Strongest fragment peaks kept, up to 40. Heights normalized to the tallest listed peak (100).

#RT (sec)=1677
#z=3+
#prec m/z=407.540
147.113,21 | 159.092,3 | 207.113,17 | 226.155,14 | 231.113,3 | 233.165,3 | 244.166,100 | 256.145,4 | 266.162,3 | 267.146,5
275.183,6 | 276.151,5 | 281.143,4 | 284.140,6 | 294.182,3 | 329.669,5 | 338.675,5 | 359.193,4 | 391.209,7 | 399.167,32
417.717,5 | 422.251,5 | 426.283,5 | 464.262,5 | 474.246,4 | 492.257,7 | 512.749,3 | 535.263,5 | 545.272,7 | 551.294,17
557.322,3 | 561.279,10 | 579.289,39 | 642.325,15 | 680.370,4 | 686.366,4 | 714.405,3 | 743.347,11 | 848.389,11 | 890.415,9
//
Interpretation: SFRTSPWDPK (almost certain)
Elemental formula: C56H81N15O16 | Intensity explained: 77% | Backbone bonds with an ion: 7 of 9 | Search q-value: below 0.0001 | Order not shown by the fragments: S1-R3
Annotation: 147.113 is y1 | 159.092 is immonium W | 207.113 is a2 | 226.155 is y2-H2O | 244.166 is y2 | 256.145 is internal-PW-CO | 281.143 is b5-H2O++ | 284.140 is internal-PW | 329.669 is b6-H2O++ | 338.675 is b6++ | 359.193 is y3 | 391.209 is b3 | 399.167 is internal-PWD | 464.262 is a4 | 474.246 is b4-H2O | 492.257 is b4 | 545.272 is y4 | 551.294 is a5 | 561.279 is b5-H2O | 579.289 is b5 | 642.325 is y5

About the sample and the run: Organisms in this study: Homo sapiens and Mus musculus. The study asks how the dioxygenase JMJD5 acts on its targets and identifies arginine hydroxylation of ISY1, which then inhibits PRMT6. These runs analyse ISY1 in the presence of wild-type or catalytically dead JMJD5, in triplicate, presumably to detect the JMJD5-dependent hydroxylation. Conditions of this sample: genotype: JMJD5 catalytically dead mutant. The digesting enzyme was trypsin. Acquired on Orbitrap Fusion Lumos with HCD.